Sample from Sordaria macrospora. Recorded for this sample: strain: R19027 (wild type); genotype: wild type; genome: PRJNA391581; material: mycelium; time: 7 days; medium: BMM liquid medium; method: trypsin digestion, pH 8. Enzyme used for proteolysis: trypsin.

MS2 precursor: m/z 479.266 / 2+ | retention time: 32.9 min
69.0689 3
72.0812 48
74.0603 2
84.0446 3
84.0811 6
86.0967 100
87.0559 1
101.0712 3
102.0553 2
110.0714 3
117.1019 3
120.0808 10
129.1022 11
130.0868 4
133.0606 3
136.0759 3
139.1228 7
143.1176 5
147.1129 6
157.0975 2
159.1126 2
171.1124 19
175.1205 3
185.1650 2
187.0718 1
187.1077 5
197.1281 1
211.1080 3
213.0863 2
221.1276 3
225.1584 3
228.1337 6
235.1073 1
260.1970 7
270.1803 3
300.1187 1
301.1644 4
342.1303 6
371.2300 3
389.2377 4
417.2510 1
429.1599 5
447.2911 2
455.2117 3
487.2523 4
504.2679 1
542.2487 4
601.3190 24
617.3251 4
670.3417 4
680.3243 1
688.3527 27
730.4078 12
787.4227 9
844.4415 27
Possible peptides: {"IGVSPDELK": "very high"}
PTMs: none | Calculated mass: 956.5179 Da | Matched intensity: 80% | Protein match: Lysophospholipid acyltransferase (SMACR_05367, A0A8S8ZQA6) | Protein's organism: Sordaria macrospora | Order taken from the database: none
Ions assigned:
86.0967  imm L/I
72.0812  imm V
844.4415  y8
688.3527  y6
601.3190  y5
171.1124  b2
129.1022  y1-H2O
787.4227  y7
260.1970  y2
342.1303  internal-PDE
147.1129  y1
84.0811  imm K-NH3
143.1176  a2
187.1077  internal-VS
429.1599  internal-SPDE
389.2377  y3
670.3417  y6-H2O
130.0868  y1-NH3
301.1644  y5++
455.2117  internal-PDEL
270.1803  b3
84.0446  imm E-H2O
371.2300  y3-H2O
102.0553  imm E
157.0975  internal-GV
159.1126  internal-VS-CO
213.0863  internal-PD
504.2679  y4
300.1187  internal-SPD
680.3243  b7-H2O